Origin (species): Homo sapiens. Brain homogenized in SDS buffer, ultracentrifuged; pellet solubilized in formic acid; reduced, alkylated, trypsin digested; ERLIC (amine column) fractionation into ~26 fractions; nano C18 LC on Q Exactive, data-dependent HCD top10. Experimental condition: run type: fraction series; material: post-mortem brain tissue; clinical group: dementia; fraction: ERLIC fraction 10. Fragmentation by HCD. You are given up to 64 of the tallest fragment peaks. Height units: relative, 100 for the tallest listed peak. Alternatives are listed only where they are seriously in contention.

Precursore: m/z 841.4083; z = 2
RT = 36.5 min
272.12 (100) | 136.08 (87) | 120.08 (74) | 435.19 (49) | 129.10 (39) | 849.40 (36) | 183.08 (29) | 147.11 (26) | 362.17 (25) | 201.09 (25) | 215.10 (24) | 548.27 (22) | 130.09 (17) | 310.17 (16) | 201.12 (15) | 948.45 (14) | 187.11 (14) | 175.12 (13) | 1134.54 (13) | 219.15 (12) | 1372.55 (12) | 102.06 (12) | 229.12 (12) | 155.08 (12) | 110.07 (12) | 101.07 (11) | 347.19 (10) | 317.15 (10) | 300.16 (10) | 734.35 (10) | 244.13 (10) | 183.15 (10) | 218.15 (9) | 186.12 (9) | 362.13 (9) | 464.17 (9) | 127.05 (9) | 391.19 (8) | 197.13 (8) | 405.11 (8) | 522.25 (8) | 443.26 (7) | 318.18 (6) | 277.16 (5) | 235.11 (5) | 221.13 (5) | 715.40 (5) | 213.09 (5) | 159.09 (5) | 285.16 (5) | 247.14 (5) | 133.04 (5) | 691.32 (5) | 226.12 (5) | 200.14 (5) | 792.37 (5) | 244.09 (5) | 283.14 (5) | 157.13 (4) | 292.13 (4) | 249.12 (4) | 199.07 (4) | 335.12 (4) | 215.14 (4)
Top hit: [Acetyl]-SAAYLWVGTGASEAEK [high]; [Acetyl]-SAAYLWVGTGASEEAK [very low]
Elemental formula: C75H112N18O26 | Calculated monoisotopic mass: 1680.7995 Da | Mass error: +1.5 ppm | Matched intensity: 54% | Cleavages seen: 10 of 15 | Source protein: Gelsolin (GSN, P06396) | Organism: Homo sapiens | Observed mass: 1680.802 Da | Order not shown by the fragments: S1-A2, G10-E13, A14-E15
Ion assignments under the best match:
mz,ion
102.06,a1
129.10,y1-H2O
130.09,y1-NH3
136.08,immonium Y
147.11,y1
159.09,immonium W
183.08,b2-H2O
201.09,b2
235.11,int(AY)
244.13,a3
272.12,b3
277.16,int(YL)
347.19,y3
435.19,b4
548.27,b5
691.32,y7
734.35,b6
792.37,y8
849.40,y9
948.45,y10
1134.54,y11